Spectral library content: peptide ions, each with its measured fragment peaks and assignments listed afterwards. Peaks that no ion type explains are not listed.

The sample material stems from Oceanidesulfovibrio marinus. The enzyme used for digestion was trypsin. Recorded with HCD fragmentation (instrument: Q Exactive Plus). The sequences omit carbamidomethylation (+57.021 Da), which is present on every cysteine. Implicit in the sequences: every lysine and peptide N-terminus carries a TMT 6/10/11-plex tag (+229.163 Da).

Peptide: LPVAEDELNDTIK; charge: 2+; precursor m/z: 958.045
169.133 4 internal PV-CO
197.128 4 internal PV
230.170 51 cleaved tag
268.165 3 internal PVA
315.258 37 a1
343.253 100 b1
376.275 30 y1
397.207 2 internal PVAE
440.306 2 b2
489.359 7 y2
511.380 3 a3
512.235 2 internal PVAED
539.375 7 b3
590.406 29 y3
610.412 6 b4
641.277 2 internal PVAEDE
705.433 5 y4
739.455 5 b5
786.919 10 y12^2
819.475 7 y5
854.480 10 b6
932.563 5 y6
949.039 6 prec-H2O^2
949.536 9 prec-NH3^2
983.524 4 b7
1043.594 2 y7-H2O
1061.603 9 y7
1096.609 3 b8
1176.628 5 y8
1210.648 2 b9
1305.673 3 y9
1325.677 7 b10
1376.707 5 y10
1426.723 2 b11
1539.808 2 b12
1572.829 30 y12
Match probability: 0.99

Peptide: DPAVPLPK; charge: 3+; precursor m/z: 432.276
183.149 33 internal PL-CO
211.144 13 internal PL
230.170 13 cleaved tag
237.167 28 y2^2
345.196 15 b1
376.275 16 y1
442.249 5 b2
473.328 100 y2
485.291 7 a3
513.286 46 b3
584.360 13 a4
586.412 3 y3
612.354 63 b4
683.464 6 y4
822.495 2 b6
Match probability: 0.99

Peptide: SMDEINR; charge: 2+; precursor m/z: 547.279
102.055 7 immonium E
112.087 13 immonium R-NH3
157.107 5 y1-H2O
158.092 18 y1-NH3
175.119 100 y1
230.170 42 cleaved tag
272.135 33 y2-NH3
289.161 5 y2
289.206 6 a1
317.201 8 b1
402.245 31 y3
448.242 10 b2
531.288 65 y4
538.269 21 prec-H2O^2
538.765 33 prec-NH3^2
563.268 74 b3
664.315 14 a4
692.311 64 b4
805.395 26 b5
891.440 4 a6
919.444 19 b6
Match probability: 0.99

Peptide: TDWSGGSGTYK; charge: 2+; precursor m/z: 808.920
230.170 71 cleaved tag
303.222 7 a1
331.217 22 b1
376.275 36 y1
446.244 100 b2
539.338 12 y2
604.327 4 a3
632.324 15 b3
640.384 4 y3
691.359 3 a4
697.407 9 y4
719.355 14 b4
784.443 6 y5
799.915 37 prec-H2O^2
833.396 6 b6
841.460 7 y6
898.483 18 y7
920.428 5 b7
977.453 4 b8
985.515 22 y8
1078.502 7 b9
1171.594 37 y9
1241.564 6 b10
1286.623 9 y10
Match probability: 0.99

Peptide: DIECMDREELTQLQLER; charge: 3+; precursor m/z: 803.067
101.071 10 immonium Q
175.118 100 y1
230.170 39 cleaved tag
345.196 28 b1
545.304 10 y4
575.262 16 b7^2
587.322 26 b3
658.387 9 y5
699.377 34 y11-NH3^2
704.307 24 b9^2
707.884 68 y11^2
747.346 11 b4
760.852 9 b10^2
797.060 19 prec-H2O^3
797.393 32 prec-NH3^3
811.371 11 b11^2
875.401 22 b12^2
887.493 18 y7
910.935 18 y14^2
931.943 18 b13^2
993.419 33 b6
995.971 21 b14^2
1000.577 17 y8
1031.995 20 y16^2
1117.029 29 b16^2
1258.666 10 y10
Match probability: 0.99